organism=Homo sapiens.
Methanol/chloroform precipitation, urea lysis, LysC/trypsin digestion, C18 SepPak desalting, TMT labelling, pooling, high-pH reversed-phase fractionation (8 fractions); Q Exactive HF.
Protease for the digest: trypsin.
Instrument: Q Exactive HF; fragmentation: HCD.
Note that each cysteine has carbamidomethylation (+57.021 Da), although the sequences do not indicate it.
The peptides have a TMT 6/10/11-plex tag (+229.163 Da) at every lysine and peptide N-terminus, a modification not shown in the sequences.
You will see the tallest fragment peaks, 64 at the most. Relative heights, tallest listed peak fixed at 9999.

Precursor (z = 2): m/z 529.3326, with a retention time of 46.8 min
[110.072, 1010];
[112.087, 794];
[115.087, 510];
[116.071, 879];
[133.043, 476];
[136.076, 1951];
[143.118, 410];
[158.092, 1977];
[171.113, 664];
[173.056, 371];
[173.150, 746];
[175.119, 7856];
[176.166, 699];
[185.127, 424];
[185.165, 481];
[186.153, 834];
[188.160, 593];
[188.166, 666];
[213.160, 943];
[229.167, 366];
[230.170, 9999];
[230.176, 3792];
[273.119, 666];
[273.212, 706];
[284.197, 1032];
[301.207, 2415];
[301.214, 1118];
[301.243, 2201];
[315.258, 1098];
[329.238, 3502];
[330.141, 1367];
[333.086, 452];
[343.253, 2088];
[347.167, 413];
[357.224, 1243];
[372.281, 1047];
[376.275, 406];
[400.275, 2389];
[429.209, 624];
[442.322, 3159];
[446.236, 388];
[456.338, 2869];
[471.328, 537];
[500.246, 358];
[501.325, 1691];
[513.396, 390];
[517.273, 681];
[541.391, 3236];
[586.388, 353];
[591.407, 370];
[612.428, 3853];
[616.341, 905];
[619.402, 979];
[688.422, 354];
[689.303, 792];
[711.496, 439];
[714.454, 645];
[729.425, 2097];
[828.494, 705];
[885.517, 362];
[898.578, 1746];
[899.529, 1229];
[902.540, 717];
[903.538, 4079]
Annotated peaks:
230.170,intact tag
175.119,y1
612.428,b4
329.238,b1
541.391,b3
442.322,b2
301.243,a1
729.425,y7
158.092,y1-NH3
330.141,y3-NH3
284.197,internal-IVA
616.341,y6
112.087,imm. R-NH3
517.273,y5
273.119,y2-NH3
429.209,y4-NH3
711.496,b5
347.167,y3
513.396,a3
446.236,y4
500.246,y5-NH3
Likeliest peptide: VIVAVGDR (99%)
Calculated monoisotopic mass: 1056.6494 Da | Precursor mass error: +1.1 ppm | Intensity explained: 50% | Bonds covered: 6 of 7 | Species: Homo sapiens | Precursor neutral mass: 1056.651 Da | Order taken from the database: G6-D7